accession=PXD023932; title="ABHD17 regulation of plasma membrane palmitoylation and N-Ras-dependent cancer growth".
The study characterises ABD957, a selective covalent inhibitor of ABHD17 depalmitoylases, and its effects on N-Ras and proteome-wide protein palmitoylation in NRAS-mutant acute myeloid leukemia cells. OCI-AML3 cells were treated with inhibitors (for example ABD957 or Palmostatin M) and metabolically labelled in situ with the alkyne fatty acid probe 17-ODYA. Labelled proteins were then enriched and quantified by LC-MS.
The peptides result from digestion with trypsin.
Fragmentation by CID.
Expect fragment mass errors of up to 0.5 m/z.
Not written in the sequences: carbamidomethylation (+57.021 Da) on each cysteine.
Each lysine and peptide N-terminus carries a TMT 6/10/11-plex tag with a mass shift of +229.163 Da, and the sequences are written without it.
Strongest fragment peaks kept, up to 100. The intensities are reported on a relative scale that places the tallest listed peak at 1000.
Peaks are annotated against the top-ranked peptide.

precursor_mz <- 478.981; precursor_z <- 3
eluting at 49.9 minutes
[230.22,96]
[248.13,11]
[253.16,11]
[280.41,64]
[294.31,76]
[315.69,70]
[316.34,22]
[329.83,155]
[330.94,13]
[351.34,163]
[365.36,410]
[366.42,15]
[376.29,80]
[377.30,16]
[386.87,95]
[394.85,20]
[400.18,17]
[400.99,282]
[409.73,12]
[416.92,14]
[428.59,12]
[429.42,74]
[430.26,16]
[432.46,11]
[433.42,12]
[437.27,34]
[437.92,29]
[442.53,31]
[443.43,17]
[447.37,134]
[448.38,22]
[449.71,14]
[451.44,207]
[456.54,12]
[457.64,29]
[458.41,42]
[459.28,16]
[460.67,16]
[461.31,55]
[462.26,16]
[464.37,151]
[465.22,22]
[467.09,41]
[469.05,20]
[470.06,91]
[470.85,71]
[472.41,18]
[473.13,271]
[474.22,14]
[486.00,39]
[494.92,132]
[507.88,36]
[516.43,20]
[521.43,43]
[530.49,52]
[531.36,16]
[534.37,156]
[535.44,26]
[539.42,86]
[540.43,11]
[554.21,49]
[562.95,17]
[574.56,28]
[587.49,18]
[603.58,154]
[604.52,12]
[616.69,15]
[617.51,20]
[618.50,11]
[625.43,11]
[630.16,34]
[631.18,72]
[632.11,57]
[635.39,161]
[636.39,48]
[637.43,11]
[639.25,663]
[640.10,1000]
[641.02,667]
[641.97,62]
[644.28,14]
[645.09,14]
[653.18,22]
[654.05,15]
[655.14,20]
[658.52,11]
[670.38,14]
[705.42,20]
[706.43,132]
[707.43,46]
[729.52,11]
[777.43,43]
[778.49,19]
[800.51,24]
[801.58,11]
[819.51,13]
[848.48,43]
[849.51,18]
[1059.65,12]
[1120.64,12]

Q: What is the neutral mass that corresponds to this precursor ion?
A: First m/z − 1.00728, then × 3: 1433.921 Da.

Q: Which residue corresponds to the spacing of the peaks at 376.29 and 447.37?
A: The residue mass of alanine (A) is 71.04, which matches the gap of 71.08.

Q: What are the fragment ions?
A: 294.31 [b1(2+)], 329.83 [b2(2+)], 365.36 [b3(2+)], 376.29 [y1], 377.30 [y1 iso1], 400.99 [b4(2+)], 447.37 [y2], 448.38 [y2 iso1], 451.44 [b5(2+)], 473.13 [precursor-18(3+)], 494.92 [b6(2+)], 516.43 [y3-18], 530.49 [b7(2+)], 534.37 [y3], 535.44 [y3 iso1], 635.39 [y4], 636.39 [y4 iso1], 706.43 [y5], 707.43 [y5 iso1], 777.43 [y6], 778.49 [y6 iso1], 800.51 [b4], 801.58 [b4 iso1], 848.48 [y7], 849.51 [y7 iso1]

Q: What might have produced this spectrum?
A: KAAATSAK [99%]

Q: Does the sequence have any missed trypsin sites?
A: Missed after K1; count 1.